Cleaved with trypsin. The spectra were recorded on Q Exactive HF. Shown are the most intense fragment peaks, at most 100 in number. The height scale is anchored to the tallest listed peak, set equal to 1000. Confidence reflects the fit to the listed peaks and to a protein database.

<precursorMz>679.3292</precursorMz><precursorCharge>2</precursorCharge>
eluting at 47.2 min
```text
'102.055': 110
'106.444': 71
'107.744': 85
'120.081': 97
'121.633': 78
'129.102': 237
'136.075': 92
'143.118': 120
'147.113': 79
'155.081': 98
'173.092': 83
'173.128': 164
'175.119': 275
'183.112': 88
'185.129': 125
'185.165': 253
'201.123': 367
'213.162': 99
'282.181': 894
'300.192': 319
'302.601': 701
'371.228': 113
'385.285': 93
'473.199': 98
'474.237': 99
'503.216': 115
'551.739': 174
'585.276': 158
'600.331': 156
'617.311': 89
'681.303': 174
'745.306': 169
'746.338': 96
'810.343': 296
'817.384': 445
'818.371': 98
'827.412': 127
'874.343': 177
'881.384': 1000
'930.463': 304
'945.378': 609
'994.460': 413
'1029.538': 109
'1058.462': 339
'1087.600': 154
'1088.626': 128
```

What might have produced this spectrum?
LSVIAEM[+15.9949]EFM[+15.9949]R
P(correct): 0.99

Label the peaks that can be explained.
imm E	102.055
imm F	120.081
a2	173.128
y1	175.119
b2-H2O	183.112
b2	201.123
b3-H2O	282.181
b3	300.192
internal SVIA	371.228
y7²⁺	473.199
y5-CH4SO	681.303
y5	745.306
y6-CH4SO	810.343
y6	874.343
y7-CH4SO	881.384
y7	945.378
y8-CH4SO	994.460
y8	1058.462

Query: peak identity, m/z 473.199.
You are looking at y7²⁺ at m/z 473.199, which corresponds to the last 7 residues (AEMEFMR), charge 2+.

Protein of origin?
Rieske domain-containing protein (ASPBRDRAFT_43625, A0A1L9UKJ0), residues 261 to 271.